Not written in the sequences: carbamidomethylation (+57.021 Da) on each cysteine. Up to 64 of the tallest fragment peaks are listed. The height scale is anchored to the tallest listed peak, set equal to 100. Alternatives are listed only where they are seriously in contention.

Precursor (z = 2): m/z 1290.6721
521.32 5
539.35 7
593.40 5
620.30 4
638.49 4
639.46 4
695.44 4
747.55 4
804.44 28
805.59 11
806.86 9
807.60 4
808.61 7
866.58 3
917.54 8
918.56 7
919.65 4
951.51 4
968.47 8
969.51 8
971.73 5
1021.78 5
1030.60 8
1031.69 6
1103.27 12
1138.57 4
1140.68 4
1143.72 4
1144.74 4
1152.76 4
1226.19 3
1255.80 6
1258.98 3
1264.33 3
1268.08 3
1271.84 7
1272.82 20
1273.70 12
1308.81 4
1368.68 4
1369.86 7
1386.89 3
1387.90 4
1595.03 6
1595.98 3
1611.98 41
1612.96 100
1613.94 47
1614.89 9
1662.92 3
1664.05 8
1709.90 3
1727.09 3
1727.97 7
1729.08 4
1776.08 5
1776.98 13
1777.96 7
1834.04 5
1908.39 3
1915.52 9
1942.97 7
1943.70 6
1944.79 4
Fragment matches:
m/z 521.32: b4-H2O
m/z 539.35: b4
m/z 620.30: b5-H2O
m/z 638.49: b5
m/z 747.55: y7
m/z 804.44: y8
m/z 805.59: y8 isotope
m/z 806.86: y15++
m/z 917.54: y9
m/z 951.51: b8-NH3
m/z 968.47: b8
m/z 1021.78: y19++
m/z 1030.60: y10
m/z 1031.69: y10 isotope
m/z 1103.27: y20++
m/z 1143.72: y11
m/z 1152.76: y21++
m/z 1226.19: y22++
m/z 1255.80: y12-NH3
m/z 1272.82: y12
m/z 1273.70: y12 isotope
m/z 1369.86: y13-H2O
m/z 1387.90: y13
m/z 1595.03: y15-H2O
m/z 1612.96: y15
m/z 1613.94: y15 isotope
m/z 1664.05: b14
m/z 1709.90: y16-H2O
m/z 1727.97: y16
m/z 1729.08: y16 isotope
m/z 1776.98: b15
m/z 1777.96: b15 isotope
m/z 1834.04: b16
m/z 1942.97: y18
Hits:
1) EFVYVSQDPKDQ(deam)LLLGPAYATPK [fairly confident]
Mods: deamidation on Q12; Precursor error: +5.3 ppm; Backbone bonds with an ion: 14 of 22; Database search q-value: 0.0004; Neutral mass: 2579.330 Da; Order not fixed by the main ion series: S6-Q7, P9-K10, P17-K23

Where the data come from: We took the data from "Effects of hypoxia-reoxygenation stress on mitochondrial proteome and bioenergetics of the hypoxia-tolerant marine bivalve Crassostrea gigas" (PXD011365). This one is from Magallana gigas. Experimental condition: material: gill mitochondria; extract: phosphoprotein-enriched mitochondrial proteins. Proteolytic enzyme: trypsin. Low-resolution MS/MS; allow 0.5 m/z on fragment masses.